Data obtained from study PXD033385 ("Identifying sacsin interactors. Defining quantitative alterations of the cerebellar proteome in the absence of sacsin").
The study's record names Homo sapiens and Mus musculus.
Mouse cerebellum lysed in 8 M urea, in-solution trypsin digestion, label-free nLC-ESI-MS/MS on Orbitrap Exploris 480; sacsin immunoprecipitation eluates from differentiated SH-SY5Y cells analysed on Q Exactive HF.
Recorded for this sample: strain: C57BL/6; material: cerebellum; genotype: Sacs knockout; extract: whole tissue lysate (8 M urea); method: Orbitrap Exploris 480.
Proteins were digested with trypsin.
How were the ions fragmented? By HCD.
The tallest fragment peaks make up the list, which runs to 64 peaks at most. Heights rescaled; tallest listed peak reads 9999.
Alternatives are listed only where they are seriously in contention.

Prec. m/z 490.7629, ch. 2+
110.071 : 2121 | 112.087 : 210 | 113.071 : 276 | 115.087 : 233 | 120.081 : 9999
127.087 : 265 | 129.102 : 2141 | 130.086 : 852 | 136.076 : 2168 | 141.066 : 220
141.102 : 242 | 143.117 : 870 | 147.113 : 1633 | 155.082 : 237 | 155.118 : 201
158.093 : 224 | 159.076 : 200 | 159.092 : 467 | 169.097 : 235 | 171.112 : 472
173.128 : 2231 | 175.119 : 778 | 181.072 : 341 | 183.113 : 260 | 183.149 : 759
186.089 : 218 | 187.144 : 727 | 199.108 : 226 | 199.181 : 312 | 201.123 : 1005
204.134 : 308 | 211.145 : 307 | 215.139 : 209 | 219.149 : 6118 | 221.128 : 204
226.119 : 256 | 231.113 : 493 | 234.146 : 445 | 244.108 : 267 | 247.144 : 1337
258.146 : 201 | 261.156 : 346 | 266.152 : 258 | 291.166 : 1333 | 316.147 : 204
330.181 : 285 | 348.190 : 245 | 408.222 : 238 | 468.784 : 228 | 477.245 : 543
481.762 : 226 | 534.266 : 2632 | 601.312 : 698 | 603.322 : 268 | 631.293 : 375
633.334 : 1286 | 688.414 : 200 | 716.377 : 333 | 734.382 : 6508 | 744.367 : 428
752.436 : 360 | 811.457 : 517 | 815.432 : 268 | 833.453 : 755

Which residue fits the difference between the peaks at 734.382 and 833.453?
The gap comes to 99.071. The residue that fits is valine (V), residue mass 99.068.

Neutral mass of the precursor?
979.511 Da, the result of (m/z minus 1.00728) times 2.

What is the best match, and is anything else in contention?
{"FVTVGWGSK": "secure, 99%"}

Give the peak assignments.
147.11 y1 +K | 234.15 y2 +S | 291.17 y3 +G | 477.25 y4 +W | 534.27 y5 +G | 633.33 y6 +V | 734.38 y7 +T | 833.45 y8 +V | 247.14 b2 +FV | 348.19 b3 +T | 129.10 y1-H2O | 130.09 y1-NH3 | 716.38 y7-H2O | 408.22 y8-H2O++ | 330.18 b3-H2O | 219.15 a2 | 481.76 p-H2O++ | 173.13 internal VT-CO | 183.11 internal VT-H2O | 201.12 internal VT | 244.11 internal GW | 258.15 internal TVG | 120.08 F immonium | 159.09 W immonium